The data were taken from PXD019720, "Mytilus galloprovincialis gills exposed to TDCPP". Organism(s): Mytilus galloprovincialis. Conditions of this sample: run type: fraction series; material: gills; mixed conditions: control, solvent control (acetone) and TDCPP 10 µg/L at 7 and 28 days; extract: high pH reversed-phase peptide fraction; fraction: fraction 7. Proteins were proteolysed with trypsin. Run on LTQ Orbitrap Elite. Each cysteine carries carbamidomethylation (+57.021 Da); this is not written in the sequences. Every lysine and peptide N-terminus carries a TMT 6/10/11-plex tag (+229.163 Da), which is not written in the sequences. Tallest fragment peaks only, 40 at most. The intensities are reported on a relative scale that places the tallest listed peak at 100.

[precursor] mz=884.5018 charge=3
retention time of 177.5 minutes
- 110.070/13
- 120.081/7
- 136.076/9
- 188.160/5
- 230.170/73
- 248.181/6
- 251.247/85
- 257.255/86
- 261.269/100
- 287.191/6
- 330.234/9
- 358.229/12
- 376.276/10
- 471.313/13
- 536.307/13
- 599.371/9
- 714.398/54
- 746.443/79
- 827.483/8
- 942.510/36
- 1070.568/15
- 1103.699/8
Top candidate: GALQDIDQMSLFKPLCK
Estimated probability: 99%
Alternatives: none close
Chemical formula: C110[13C]12H202N25[15N]3O32S2; Cleavages seen: 12 of 16; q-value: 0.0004; Observed mass: 2650.484 Da
Labelled peaks: 376.276 = y1; 536.307 = y2; 746.443 = y4; 1103.699 = y5; 287.191 = b1; 358.229 = b2; 471.313 = b3; 599.371 = b4; 714.398 = b5; 827.483 = b6; 942.510 = b7; 1070.568 = b8; 330.234 = a2; 120.081 = F immonium; 230.170 = intact tag